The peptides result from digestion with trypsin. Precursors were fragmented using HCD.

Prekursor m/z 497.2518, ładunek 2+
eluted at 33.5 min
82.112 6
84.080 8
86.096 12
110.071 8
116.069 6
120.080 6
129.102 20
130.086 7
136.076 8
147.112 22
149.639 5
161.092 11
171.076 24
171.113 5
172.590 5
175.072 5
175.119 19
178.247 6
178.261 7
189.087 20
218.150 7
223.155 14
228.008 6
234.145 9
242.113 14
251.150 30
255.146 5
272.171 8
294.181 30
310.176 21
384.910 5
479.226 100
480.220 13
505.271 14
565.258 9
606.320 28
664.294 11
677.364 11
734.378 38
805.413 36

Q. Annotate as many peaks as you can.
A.
- y1 +R, 175.12
- y5, 505.27
- y6 +T, 606.32
- y8 +GA, 734.38
- y9 +A, 805.41
- b2 +ST, 189.09
- b2-18, 171.08
- b3-18, 242.11
- a2, 161.09

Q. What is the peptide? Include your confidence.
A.
- STAGATTATGR (prob. 99%)

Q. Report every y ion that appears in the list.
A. y1, y5, y6, y8 and y9.

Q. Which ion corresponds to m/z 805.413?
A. The ion y9 accounts for m/z 805.413: the last 9 residues (AGATTATGR), charge 1+.

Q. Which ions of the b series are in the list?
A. b2.

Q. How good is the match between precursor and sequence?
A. The mass error is +0.4 ppm, as the calculated m/z is 497.2516.